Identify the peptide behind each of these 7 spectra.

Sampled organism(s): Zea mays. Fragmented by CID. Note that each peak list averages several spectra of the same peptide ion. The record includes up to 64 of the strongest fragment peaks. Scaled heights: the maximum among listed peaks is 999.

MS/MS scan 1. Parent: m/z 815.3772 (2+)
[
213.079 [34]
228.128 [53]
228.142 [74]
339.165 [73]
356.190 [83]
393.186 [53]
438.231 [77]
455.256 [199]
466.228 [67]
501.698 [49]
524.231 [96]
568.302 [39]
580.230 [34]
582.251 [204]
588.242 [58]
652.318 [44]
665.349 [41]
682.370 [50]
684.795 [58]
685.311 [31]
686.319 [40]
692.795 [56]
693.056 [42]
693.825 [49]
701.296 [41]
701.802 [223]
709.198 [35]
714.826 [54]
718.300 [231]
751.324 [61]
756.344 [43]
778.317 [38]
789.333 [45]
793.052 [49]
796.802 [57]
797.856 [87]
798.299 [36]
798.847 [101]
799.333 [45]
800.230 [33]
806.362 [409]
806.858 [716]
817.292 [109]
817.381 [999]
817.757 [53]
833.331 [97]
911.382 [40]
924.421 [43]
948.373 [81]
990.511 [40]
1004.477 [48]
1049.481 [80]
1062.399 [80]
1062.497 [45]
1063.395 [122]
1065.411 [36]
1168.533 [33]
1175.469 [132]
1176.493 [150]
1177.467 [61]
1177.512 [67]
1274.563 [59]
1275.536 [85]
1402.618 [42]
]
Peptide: QVQVLDNDHGMSMR (firm, 99%)
Labelled peaks:
228.13 b2
339.17 b3-NH3
356.19 b3
393.19 y3
438.23 b4-NH3
455.26 b4
524.23 y4
588.24 y10++
665.35 b6-H2O
692.80 y12-H2O++
701.30 y6-NH3
701.80 y12++
718.30 y6
751.32 y13++
806.36 parent-H2O++
806.86 parent-NH3++
833.33 y7
1049.48 b9
1062.40 y9
1175.47 y10
1274.56 y11
1402.62 y12

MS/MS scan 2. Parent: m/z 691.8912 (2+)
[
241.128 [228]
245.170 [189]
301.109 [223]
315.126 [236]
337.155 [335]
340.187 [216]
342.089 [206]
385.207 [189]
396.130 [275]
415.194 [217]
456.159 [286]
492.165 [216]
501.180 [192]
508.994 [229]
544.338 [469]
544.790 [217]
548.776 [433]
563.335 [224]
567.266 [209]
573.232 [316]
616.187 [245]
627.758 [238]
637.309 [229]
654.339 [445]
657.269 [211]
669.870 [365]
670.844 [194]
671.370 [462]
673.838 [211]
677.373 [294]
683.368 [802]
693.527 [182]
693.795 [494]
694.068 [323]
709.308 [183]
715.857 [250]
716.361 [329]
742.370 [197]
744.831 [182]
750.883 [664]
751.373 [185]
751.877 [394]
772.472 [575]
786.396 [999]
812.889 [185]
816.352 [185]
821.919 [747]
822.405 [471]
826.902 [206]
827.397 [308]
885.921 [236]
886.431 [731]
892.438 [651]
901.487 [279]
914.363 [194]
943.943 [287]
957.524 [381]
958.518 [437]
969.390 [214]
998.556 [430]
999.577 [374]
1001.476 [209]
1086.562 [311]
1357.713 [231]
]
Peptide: RVEPTAPASSVLR (good, 90%)
Labelled peaks:
385.21 b3
637.31 b6-NH3
654.34 b6
683.37 parent-NH3++
892.44 b9-NH3
901.49 y9
998.56 y10

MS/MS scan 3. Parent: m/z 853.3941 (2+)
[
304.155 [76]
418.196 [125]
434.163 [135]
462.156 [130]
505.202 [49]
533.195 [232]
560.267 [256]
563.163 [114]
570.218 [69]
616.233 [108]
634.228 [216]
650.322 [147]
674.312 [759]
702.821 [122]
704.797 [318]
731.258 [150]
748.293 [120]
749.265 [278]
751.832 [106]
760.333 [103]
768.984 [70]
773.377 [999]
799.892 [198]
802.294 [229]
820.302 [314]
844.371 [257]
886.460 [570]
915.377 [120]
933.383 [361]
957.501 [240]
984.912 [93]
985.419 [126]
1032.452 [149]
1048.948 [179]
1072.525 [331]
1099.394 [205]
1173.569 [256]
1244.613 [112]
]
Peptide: SVDC[+57.0215]ATDAIVNAANER (firm, 99%)
Labelled peaks:
304.16 y2
418.20 y3
434.16 a4
462.16 b4
505.20 a5
533.20 b5
560.27 y5
616.23 b6-H2O
674.31 y6
702.82 y13++
731.26 b7-H2O
749.27 b7
760.33 y14++
773.38 y7
802.29 b8-H2O
820.30 b8
844.37 parent-H2O++
886.46 y8
915.38 b9-H2O
933.38 b9
957.50 y9
1032.45 b10
1072.53 y10
1173.57 y11
1244.61 y12

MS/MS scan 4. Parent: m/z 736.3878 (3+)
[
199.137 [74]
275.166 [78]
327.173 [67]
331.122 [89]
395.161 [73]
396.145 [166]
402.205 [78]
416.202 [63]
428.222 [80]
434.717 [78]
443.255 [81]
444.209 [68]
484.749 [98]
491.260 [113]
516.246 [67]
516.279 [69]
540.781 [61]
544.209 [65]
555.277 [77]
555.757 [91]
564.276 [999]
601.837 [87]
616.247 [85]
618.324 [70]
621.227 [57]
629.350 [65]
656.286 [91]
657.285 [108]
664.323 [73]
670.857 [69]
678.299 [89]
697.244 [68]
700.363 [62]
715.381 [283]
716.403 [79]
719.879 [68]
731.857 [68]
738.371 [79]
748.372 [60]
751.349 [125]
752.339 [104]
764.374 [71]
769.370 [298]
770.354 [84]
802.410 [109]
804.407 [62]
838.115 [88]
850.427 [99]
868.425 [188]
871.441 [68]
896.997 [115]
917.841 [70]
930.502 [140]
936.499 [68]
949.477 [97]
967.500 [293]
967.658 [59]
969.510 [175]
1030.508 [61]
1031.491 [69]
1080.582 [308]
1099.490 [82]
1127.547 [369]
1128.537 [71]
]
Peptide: SQDPLDIVVLPNNSPAAMGLR (firm, 99%)
Labelled peaks:
331.12 b3
555.28 y11-H2O++
555.76 y11-NH3++
564.28 y11++
618.32 y6
656.29 b6
715.38 y7
719.88 y14++
751.35 b7-H2O
752.34 b7-NH3
769.37 b7
802.41 y8
850.43 b8-H2O
868.43 b8
930.50 y18-NH3++
949.48 b9-H2O
967.50 b9
1030.51 y10
1080.58 b10
1127.55 y11
1128.54 y11 isotope

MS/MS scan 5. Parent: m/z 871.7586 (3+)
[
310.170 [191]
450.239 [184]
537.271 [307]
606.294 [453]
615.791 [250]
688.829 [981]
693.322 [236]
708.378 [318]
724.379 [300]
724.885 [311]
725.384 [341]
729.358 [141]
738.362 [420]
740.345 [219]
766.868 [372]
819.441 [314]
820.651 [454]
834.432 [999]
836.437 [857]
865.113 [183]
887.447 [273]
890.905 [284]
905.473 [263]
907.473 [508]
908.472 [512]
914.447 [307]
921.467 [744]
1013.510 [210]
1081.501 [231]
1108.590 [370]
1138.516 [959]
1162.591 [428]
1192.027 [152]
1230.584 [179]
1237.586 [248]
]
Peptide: SSSHTSTLIVSEFVGC[+57.0215]SPSLSGAFR (good, 90%)
Labelled peaks:
450.24 y4
537.27 y5
606.29 b12-H2O++
688.83 b13++
729.36 b14-H2O++
738.36 b14++
766.87 b15++
834.43 y8
914.45 b9
921.47 y9
1013.51 b10
1081.50 y10
1138.52 y11
1237.59 y12

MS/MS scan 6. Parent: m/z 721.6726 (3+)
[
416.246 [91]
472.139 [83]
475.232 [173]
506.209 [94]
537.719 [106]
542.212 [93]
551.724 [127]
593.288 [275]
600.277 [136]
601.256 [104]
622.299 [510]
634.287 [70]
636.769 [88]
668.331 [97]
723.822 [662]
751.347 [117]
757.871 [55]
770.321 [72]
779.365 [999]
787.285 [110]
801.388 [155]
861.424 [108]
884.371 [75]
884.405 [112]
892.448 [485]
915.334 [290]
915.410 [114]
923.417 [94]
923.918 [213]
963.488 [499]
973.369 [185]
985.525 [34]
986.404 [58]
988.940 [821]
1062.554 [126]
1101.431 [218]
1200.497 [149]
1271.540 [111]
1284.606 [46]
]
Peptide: SVMNMSHADQVALWESVMK (good, 90%)
Labelled peaks:
542.21 b10-H2O++
593.29 y5
779.37 y6
892.45 y7
923.42 y16++
963.49 y8
973.37 b9
988.94 y17++
1062.55 y9
1101.43 b10
1200.50 b11
1271.54 b12

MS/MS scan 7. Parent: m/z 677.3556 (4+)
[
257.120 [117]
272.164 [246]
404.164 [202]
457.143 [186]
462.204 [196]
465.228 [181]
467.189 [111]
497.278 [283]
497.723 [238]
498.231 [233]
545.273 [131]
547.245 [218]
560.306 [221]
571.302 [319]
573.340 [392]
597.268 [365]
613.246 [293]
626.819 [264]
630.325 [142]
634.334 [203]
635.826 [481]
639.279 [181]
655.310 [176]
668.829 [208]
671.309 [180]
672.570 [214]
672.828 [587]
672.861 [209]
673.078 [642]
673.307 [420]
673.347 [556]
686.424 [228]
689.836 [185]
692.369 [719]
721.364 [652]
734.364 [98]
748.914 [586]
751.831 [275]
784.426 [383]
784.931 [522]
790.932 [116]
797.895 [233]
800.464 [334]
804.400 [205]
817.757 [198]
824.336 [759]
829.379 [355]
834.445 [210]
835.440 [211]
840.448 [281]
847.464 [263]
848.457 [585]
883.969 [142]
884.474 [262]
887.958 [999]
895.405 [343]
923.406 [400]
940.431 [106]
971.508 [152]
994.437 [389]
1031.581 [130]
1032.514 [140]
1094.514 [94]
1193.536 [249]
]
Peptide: QQGC[+57.0215]RPNVAQALLEGLHLSHPQPR (firm, 99%)
Labelled peaks:
257.12 b2
272.16 y2
457.14 b4-NH3
462.20 b8-NH3++
497.28 y4
497.72 b9-NH3++
498.23 b9-NH3++ isotope
571.30 y10++
597.27 b11-NH3++
613.25 b5-NH3
626.82 y11-H2O++
634.33 y5
635.83 y11++
692.37 y12++
721.36 y6
748.91 y13++
784.43 y14++
784.93 y14++ isotope
824.34 b7-NH3
834.45 y7
835.44 y7 isotope
848.46 y15++
883.97 y16++
884.47 y16++ isotope
923.41 b8-NH3
940.43 b8
971.51 y8
994.44 b9-NH3
1193.54 b11-NH3